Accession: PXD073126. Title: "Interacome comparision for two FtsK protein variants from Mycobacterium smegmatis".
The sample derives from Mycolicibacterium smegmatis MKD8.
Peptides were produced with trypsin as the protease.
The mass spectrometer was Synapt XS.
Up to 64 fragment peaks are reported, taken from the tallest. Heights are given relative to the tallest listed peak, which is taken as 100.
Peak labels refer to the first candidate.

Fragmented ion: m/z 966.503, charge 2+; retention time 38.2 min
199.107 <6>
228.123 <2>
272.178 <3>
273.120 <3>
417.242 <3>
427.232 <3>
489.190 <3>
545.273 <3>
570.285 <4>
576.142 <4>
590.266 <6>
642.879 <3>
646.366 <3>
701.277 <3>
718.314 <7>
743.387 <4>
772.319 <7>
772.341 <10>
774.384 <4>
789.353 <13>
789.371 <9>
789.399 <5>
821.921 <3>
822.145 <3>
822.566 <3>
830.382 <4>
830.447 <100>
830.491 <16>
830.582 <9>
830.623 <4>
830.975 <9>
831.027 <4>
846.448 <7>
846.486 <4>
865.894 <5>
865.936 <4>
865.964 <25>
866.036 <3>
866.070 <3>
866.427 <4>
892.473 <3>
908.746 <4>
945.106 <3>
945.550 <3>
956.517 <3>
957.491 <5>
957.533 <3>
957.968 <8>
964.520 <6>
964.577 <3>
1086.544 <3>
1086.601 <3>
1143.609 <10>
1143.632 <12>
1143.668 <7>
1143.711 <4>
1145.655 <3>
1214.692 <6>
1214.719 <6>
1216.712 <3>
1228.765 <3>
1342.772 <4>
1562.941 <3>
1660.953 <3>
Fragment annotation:
  272.18 y2 +PR
  646.37 y6
  846.49 y8 +TV
  945.55 y9 +V
  1143.63 y11 +PT
  1214.69 y12 +A
  830.45 y16^2
  865.96 y17^2 +A
  273.12 b3 +SNA
  590.27 b6 +PGY
  718.31 b7 +Q
  789.35 b8 +A
  1086.54 b11 +PTV
  821.92 y16-NH3^2
  701.28 b7-NH3
  772.32 b8-NH3
  957.49 prec-H2O^2
  957.97 prec-NH3^2
Assignment: SNAPGYQAPTVTVSSSLPR [90%]
Calculated mass: 1930.9749 Da | Explained intensity: 50% | Cleavages seen: 9 of 18 | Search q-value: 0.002 | Protein match: Probable cytosol aminopeptidase (pepA, A0A2U9PTM9) | Protein's organism: Mycolicibacterium smegmatis